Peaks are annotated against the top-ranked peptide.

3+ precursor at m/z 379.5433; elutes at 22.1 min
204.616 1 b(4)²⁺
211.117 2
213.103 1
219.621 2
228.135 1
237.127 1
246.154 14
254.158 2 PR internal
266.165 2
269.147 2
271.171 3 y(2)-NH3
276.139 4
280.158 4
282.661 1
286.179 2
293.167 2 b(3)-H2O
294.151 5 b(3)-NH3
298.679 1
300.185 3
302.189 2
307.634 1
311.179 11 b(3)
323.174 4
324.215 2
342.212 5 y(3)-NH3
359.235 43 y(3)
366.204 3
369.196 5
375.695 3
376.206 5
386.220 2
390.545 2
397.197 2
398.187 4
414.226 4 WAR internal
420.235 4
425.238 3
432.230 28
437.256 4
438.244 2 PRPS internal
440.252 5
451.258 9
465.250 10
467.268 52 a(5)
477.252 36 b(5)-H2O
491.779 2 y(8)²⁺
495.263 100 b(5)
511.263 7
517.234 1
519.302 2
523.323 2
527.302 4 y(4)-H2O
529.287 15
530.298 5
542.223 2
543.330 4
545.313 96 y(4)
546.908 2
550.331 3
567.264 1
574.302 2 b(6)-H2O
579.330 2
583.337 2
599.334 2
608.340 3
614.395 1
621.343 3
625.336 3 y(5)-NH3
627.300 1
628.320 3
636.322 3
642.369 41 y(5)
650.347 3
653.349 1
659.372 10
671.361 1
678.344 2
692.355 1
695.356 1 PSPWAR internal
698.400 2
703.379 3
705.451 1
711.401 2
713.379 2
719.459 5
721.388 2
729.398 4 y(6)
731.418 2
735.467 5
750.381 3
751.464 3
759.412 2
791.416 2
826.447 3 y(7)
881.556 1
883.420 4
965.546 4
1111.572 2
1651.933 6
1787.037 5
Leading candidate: GPRPSPWARL 0.99
Modifications: none
Chemical formula: C52H81N17O12
Mass error: -14.9 ppm
Share of listed intensity explained: 61%
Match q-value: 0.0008
From protein: Integrin beta-4 (ITGB4, P16144)
Residues: 3-12
Taxon: Homo sapiens
Order taken from the database: G1-P2, A8-L10

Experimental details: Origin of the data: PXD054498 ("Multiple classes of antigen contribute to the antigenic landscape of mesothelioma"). The origin of the sample is Homo sapiens. Sample details: material: pleural effusion cells; clinical group: epithelioid malignant pleural mesothelioma; extract: HLA class I peptides (W6/32 immunoprecipitation). Protease: none. Instrument = Bruker Daltonics timsTOF series.